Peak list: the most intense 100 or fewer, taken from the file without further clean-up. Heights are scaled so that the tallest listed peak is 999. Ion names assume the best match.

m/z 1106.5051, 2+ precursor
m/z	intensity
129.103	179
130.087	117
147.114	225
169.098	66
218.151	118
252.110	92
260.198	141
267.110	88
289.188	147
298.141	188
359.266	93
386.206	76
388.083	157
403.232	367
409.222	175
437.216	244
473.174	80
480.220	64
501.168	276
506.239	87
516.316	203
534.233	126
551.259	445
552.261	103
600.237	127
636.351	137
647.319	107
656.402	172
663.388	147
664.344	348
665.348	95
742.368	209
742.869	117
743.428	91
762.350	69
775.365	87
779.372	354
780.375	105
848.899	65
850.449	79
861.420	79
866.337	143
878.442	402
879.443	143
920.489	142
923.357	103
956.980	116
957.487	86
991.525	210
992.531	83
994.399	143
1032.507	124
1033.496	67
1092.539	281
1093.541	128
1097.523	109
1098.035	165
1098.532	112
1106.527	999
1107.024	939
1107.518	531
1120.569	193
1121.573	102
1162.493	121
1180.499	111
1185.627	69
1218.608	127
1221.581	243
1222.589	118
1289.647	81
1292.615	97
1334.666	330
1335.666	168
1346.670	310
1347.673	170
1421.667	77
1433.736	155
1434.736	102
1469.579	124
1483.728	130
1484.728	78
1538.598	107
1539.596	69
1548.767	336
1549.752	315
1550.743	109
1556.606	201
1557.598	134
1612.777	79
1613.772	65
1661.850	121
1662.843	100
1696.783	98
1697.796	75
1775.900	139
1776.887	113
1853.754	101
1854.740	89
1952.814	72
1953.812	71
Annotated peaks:
1346.67: y13
501.17: b4
147.11: y1
742.37: y14++
1556.61: b14
298.14: int(PAE)
129.10: y1-H2O
656.40: y6
1347.67: y13 isotope
388.08: b3
994.40: b9
866.34: b7
260.20: y2
1557.60: b14 isotope
1483.73: y14
600.24: b5
1218.61: y11
1032.51: y9
1469.58: b13
1162.49: b11-H2O
742.87: y14++ isotope
130.09: y1-NH3
1180.50: b11
1538.60: b14-H2O
923.36: b8
1853.75: b17
359.27: y3
743.43: y7
1289.65: y12
473.17: a4
1612.78: y15
1484.73: y14 isotope
1952.81: b18
1953.81: b18 isotope
1539.60: b14-H2O isotope
1613.77: y15 isotope
Putative IDs:
  C(+39.99)DELVEHGASVC(+57.02)ESPAEVIK	70%
  none of these	30%
Observed mass: 2210.996 Da

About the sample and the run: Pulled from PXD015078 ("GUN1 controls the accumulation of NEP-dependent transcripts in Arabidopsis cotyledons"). The sample was prepared from Arabidopsis thaliana. Experimental condition: strain: Col-0; genotype: wild type; material: seedlings (cotyledons); treatment: lincomycin; time: 6 days after sowing; extract: soluble protein fraction. Peptides were generated by digestion with trypsin. Mass spectrometer used: Q Exactive.